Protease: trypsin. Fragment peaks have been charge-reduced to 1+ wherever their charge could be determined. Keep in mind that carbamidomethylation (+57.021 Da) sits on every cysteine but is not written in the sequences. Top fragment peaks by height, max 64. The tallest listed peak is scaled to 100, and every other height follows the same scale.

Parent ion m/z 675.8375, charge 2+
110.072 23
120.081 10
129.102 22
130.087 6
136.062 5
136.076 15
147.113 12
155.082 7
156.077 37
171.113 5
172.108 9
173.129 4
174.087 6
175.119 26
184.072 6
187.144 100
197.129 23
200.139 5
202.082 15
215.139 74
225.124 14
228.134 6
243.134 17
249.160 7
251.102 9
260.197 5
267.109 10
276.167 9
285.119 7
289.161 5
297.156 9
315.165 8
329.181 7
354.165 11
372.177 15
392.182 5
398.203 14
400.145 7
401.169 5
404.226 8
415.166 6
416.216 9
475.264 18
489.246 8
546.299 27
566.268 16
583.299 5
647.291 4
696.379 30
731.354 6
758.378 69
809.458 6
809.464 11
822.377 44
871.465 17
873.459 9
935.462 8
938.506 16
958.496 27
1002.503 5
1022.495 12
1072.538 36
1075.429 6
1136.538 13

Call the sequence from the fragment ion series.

Precursor (2+) at m/z 675.8375: neutral mass 1349.660 Da.

y ladder from the C-terminus, baseline water + proton = 19.018:
y1 175.119: +156.101 = R
y2 276.167: +101.048 = T
y3 404.226: +128.059 = Q
y4 475.264: +71.038 = A
y5 546.299: +71.035 = A
y7 822.377: +276.078 = a gap that may be E + M(+15.99) (this step gives no order)
y8 935.462: +113.085 = L/I
y9 1022.495: +87.033 = S
y10 1136.538: +114.043 = N
What remains between the final y ion and the whole peptide (MH+)? 214.13 = a gap that may be L/I + T (this step gives no order)

Stepping through the b ions from the N-terminus, beginning from a proton (1.007):
b2 215.139: +214.132 = a gap that may be L/I + T (this step gives no order)
b3 329.181: +114.042 = N
b4 416.216: +87.035 = S

Reading, N- to C-terminus: [214.132]NSL[276.078]AAQTR (unresolved stretches are given as masses). Any L could be I.

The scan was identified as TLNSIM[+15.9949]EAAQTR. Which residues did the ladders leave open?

214.132 Da is TL, whose residues add up to 214.132.
276.078 Da is M[+15.9949]E, whose residues add up to 276.078.
The whole peptide comes to 1349.661 Da, against 1349.660 measured.

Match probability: 99%
Matched peaks:
175.119 y1
187.144 a2
197.129 b2-H2O
215.139 b2
276.167 y2
297.156 LNS-H2O internal
315.165 LNS internal
329.181 b3
398.203 b4-H2O
404.226 y3
416.216 b4
475.264 y4
546.299 y5
758.378 y7-CH4SO
822.377 y7
871.465 y8-CH4SO
935.462 y8
958.496 y9-CH4SO
1022.495 y9
1072.538 y10-CH4SO
1136.538 y10